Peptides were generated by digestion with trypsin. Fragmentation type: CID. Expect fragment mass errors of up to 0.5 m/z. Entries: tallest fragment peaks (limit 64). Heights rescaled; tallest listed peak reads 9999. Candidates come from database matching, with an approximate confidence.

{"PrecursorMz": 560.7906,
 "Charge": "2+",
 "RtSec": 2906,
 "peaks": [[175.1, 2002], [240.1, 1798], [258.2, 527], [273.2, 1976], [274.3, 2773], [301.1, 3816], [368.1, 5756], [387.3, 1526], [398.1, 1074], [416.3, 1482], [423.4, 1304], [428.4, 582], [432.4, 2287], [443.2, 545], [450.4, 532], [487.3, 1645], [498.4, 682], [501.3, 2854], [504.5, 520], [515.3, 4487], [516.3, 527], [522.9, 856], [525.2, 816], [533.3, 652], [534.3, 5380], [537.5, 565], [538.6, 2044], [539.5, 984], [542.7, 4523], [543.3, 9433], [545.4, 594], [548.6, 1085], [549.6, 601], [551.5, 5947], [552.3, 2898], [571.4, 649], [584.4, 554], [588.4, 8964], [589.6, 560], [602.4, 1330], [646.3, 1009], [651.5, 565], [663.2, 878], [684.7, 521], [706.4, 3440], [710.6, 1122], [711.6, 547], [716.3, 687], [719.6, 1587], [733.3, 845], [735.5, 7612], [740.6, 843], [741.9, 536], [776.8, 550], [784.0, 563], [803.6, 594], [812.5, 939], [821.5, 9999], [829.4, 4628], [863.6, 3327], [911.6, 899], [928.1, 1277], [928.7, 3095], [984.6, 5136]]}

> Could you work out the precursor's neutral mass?
1119.567 Da, found by subtracting 1.00728 from the m/z and multiplying the difference by 2.

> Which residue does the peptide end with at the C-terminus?
R, arginine.

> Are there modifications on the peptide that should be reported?
Nope.

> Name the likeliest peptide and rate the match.
- EQQFSNLVR, 99%

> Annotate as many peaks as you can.
175.1: y1, 240.1: b2-H2O, 258.2: b2, 274.3: y2, 368.1: b3-H2O, 387.3: y3, 432.4: y7++, 487.3: y8-H2O++, 501.3: y4, 515.3: b4-H2O, 533.3: b4, 551.5: parent-H2O++, 571.4: y5-NH3, 588.4: y5, 602.4: b5-H2O, 716.3: b6-H2O, 735.5: y6, 829.4: b7-H2O, 863.6: y7

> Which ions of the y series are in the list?
y1, y2, y3, y4, y5, y6 and y7.

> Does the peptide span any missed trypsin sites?
Missed cleavages: none.

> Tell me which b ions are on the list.
b2 and b4.